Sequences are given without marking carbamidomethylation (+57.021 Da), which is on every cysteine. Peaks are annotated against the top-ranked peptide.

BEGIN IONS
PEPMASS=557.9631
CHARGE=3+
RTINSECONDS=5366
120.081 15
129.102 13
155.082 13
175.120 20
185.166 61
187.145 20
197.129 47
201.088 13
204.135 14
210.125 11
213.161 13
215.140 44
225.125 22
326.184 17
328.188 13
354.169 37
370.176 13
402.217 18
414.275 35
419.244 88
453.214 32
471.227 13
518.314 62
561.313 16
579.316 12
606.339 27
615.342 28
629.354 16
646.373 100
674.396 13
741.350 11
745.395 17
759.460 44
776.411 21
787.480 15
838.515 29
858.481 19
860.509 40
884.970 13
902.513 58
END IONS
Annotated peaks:
mz,ion
175.120,y1 +R
419.244,y3 +PF
210.125,y3++
518.314,y4 +V
646.373,y5 +Q
759.460,y6 +L
860.509,y7 +T
615.342,y12++
741.350,b8
402.217,y3-NH3
629.354,y5-NH3
606.339,y12-H2O++
225.125,b2-H2O
354.169,b3-H2O
215.140,a2
155.082,internal PG
197.129,internal VP
201.088,internal EA
370.176,internal PGSGA
471.227,internal PGSGAT
120.081,immonium F
Candidates:
1) EIEAPGSGATLQVPFR	99%
PTMs: none | Chemical formula: C74H118N20O24 | Share of listed intensity explained: 61% | Bonds covered: 8 of 15 | Protein match: Phosphomethylpyrimidine synthase (thiC, P9WG79) | Location: 23-38 | Protein's organism: Mycobacterium tuberculosis
Probable second peptide in the scan: VIDLIM[Oxidation]PIGK (2+, m/z 557.83): y2 204.135, b2 213.161, b3 328.188, y4 414.275, y5 561.313, y6 674.396, y7 787.480, y8 902.513

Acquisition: Taxon: Mycobacterium tuberculosis H37Rv. Digest: trypsin. MS instrument: Orbitrap Eclipse.